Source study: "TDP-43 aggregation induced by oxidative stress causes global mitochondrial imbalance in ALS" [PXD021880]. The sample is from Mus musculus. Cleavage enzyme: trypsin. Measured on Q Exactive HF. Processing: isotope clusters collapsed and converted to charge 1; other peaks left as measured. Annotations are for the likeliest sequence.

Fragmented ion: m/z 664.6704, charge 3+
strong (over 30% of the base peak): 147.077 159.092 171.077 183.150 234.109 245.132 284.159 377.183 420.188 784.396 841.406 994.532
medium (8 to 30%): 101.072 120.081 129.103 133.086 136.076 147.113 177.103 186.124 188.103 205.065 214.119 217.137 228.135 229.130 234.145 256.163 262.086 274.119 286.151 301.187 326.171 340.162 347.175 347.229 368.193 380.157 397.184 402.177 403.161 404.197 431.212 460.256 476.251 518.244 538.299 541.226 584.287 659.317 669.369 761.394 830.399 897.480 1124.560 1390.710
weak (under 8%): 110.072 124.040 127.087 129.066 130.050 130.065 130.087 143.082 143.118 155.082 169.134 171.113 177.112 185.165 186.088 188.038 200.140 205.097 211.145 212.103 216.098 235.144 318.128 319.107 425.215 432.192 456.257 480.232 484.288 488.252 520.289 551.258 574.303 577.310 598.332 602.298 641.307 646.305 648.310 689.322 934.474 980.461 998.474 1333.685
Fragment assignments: y1 +K = 147.113, y2 +S = 234.145, y3 +L = 347.229, y4 +H = 484.288, y5 +N = 598.332, y6 +A = 669.369, y7 +D = 784.396, y8 +I = 897.480, y9 +P = 994.532, y13 = 1333.685, y14 +G = 1390.710, b3 +GGI = 228.135, b5 +GM(ox) = 432.192, b7 +GL = 602.298, b8 +G = 659.317, b12 = 998.474, y1-H2O = 129.103, y1-NH3 = 130.087, b5-CH4SO = 368.193, b6-CH4SO = 425.215, b7-CH4SO = 538.299, b7-H2O = 584.287, b8-H2O = 641.307, b12-CH4SO = 934.474, b12-H2O = 980.461, a3 = 200.140, a5 = 404.197, a7 = 574.303, int(GPG) = 212.103, int(GM(ox)G) = 262.086, int(PID) = 326.171, int(PGGQ) = 340.162, int(PIDANH) = 648.310, imm. Q = 101.072, imm. H = 110.072
Likeliest peptide: GGIGM(ox)GLGPGGQPIDANHLSK
Reliability: 99%
PTMs: oxidation on M5
Monoisotopic mass: 1990.9895 Da
Precursor mass error: -0.0 ppm
Matched intensity: 30%
Bond coverage: 13 of 20
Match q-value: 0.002
Protein's organism: Mus musculus
Observed mass: 1990.989 Da